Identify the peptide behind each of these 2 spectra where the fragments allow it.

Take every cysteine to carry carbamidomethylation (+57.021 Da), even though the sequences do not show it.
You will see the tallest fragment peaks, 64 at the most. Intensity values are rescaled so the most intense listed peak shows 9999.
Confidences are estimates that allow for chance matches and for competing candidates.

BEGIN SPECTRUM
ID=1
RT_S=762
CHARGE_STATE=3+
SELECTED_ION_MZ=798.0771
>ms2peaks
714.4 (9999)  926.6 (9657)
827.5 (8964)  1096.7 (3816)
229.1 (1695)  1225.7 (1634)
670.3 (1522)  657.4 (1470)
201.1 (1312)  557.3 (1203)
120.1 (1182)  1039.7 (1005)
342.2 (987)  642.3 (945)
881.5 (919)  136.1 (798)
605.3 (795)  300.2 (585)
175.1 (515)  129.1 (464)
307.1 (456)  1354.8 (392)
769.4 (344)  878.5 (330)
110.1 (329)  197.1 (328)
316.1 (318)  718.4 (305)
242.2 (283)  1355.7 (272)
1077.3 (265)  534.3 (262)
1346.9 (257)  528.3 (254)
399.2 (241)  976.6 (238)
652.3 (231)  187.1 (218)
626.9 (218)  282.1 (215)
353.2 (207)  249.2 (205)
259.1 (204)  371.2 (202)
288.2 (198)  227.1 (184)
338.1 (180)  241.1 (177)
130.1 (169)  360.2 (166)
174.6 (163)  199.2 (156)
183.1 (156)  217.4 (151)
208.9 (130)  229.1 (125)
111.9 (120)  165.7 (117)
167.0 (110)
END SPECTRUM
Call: EVAVLGGGDTAVEEAIYLANICK
Confidence: 0.90
Theoretical neutral mass: 2391.1992 Da
Explained intensity: 16%
Fragment matches: 129.1 [y1-H2O] | 136.1 [imm Y] | 201.1 [a2] | 229.1 [b2] | 282.1 [b3-H2O] | 300.2 [b3] | 307.1 [y2] | 342.2 [b8^2+] | 371.2 [a4] | 399.2 [b4] | 534.3 [y4] | 605.3 [y5] | 718.4 [y6] | 881.5 [y7] | 976.6 [y8-H2O]

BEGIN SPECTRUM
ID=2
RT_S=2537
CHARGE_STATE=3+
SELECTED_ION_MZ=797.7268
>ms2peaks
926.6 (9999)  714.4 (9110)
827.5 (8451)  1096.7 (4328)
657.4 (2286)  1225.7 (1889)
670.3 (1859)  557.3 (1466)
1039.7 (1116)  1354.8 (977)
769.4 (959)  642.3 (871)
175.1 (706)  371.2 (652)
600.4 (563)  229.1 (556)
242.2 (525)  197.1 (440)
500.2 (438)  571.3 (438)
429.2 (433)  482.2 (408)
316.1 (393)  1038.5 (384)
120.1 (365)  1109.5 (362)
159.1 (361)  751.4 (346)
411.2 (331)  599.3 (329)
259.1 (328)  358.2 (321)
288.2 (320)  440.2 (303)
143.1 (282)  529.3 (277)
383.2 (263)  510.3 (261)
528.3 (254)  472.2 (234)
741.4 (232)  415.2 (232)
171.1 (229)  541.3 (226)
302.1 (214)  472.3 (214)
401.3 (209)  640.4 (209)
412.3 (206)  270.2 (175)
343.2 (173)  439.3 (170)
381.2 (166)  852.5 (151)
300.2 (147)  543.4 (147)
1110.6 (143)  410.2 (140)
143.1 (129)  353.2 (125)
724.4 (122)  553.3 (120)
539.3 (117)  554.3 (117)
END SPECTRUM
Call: ANQGTQN(deam)APTLEEKNYQKAER
Confidence: 0.25
Other candidates: ANQGTQNAPTLEEKNYQKAER as its M+1 isotope (confidence 0.25); SVDMGFFSGIQLAGETFQSTLR (confidence 0.20); ANQGTQNAPTLEEKN(deam)YQKAER (confidence 0.05)
Fragment matches (top candidate): 175.1 [y1] | 371.2 [b4] | 472.2 [b5] | 600.4 [b6] | 769.4 [b8-NH3] | 1039.7 [y18^2+]

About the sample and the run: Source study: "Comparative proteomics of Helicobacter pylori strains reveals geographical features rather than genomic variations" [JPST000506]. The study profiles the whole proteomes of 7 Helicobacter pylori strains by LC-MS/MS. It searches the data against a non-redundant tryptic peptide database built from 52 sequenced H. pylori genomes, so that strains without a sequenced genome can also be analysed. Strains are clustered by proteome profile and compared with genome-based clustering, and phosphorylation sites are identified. Conditions of this sample: organism: Helicobacter pylori. Peptides were produced with trypsin as the protease. Low-resolution MS/MS; allow 0.5 m/z on fragment masses.